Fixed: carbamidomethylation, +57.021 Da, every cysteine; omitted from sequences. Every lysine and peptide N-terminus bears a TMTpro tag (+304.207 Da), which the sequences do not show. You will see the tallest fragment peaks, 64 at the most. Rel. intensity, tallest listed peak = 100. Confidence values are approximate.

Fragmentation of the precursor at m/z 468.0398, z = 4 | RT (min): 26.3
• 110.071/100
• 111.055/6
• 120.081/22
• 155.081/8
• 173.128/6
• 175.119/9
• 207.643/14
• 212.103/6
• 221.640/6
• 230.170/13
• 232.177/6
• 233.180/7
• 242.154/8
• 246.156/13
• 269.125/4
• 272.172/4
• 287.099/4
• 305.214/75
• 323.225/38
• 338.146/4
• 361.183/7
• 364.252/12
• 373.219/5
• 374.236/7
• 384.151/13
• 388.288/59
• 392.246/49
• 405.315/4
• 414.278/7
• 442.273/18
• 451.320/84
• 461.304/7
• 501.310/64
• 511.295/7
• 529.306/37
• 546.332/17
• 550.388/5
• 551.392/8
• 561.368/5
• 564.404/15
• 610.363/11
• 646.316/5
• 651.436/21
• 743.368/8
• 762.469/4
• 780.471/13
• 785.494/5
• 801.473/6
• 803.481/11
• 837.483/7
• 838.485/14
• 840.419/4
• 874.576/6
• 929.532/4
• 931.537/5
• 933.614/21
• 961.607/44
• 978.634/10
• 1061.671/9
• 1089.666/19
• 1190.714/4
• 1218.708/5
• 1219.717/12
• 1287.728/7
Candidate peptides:
1. SHKQESIK (confidence 99%)
Modifications: only the fixed ones
Elemental formula: C64[13C]21H144N16[15N]6O23
Calculated monoisotopic mass: 1868.1301 Da
Precursor mass error: -0.0 ppm
Matched intensity: 57%
Cleavages seen: 7 of 7
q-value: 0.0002
Protein match: Early endosome antigen 1 (Eea1, A0A8I6AIN6)
Residues: 1296-1303
Taxon: Rattus norvegicus
Residues the ladder does not order: none
Assigned peaks: 110.071 [immonium H] | 305.214 [whole tag] | 364.252 [a1] | 392.246 [b1] | 451.320 [y1] | 501.310 [a2] | 511.295 [b2-H2O] | 529.306 [b2] | 561.368 [KQ internal] | 564.404 [y2] | 651.436 [y3] | 762.469 [y4-H2O] | 780.471 [y4] | 933.614 [a3] | 961.607 [b3] | 1061.671 [a4] | 1089.666 [b4] | 1190.714 [a5] | 1218.708 [b5] | 1287.728 [b6-H2O]

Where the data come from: This sample is of Rattus norvegicus origin. Sample conditions: material: hippocampus; time: aged (70 weeks old at start); tmt mix: ethanol gavage and water gavage rats; fraction: 10. Proteins were cut into peptides with trypsin. The peptides were measured on Q Exactive HF.